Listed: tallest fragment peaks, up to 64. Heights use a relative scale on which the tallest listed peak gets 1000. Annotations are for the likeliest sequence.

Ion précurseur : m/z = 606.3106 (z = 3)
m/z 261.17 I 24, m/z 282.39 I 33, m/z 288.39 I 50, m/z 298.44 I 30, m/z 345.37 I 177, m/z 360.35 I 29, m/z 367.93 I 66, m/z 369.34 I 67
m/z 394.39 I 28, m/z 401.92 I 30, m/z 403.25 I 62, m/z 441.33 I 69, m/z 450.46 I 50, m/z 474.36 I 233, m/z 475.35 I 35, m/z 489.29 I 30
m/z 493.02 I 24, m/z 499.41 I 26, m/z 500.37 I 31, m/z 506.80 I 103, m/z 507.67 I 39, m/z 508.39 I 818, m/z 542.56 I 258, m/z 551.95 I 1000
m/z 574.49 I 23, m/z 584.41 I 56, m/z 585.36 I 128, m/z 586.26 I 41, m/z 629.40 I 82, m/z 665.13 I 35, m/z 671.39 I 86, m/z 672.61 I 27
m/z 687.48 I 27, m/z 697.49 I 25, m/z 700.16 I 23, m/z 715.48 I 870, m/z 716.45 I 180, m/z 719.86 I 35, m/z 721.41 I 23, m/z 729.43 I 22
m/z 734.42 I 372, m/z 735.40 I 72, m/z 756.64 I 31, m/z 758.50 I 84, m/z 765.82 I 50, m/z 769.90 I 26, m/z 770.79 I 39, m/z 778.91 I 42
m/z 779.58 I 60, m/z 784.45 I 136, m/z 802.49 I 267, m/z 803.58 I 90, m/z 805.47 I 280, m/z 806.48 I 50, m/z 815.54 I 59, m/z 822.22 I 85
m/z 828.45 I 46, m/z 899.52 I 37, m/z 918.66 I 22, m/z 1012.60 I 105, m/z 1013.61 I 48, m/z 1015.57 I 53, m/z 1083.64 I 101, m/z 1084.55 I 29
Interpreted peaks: y2+ (288.39); y3+ (345.37); y4+ (474.36); y6+ (734.42); y7+ (805.47); y7++ (403.25); y8+ (918.66); y9+ (1015.57); y9++ (508.39); y10++ (551.95); y12++ (665.13); y13++ (729.43); b2+ (261.17); b3+ (360.35); b4+ (489.29); b6+ (715.48); b7+ (802.49); b8+ (899.52); b9+ (1012.60); b9++ (506.80); b10+ (1083.64); b10++ (542.56); b15++ (822.22); y5-H2O+ (585.36); b5-H2O+ (584.41); b6-H2O+ (697.49); b7-H2O+ (784.45); a6+ (687.48); y4+ 13C (475.35); y5-H2O+ 13C (586.26); y6+ 13C (735.40); b7+ 13C (803.58); y7+ 13C (806.48); b9+ 13C (1013.61); b10+ 13C (1084.55)
Peptide: MEVELLSPIAMEEGLR (high, 99%)
Modifications: none
Calculated monoisotopic mass: 1815.9111 Da
Mass error: -0.6 ppm
Matched intensity: 80%
Bond coverage: 12 of 15
Order not fixed by the main ion series: M1-E2, M11-E12

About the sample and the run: The study covers Bathymodiolus thermophilus and Bathymodiolus azoricus. Experimental condition: material: gill tissue. The peptides come from proteins digested with trypsin. Fragment tolerance: 0.5 m/z.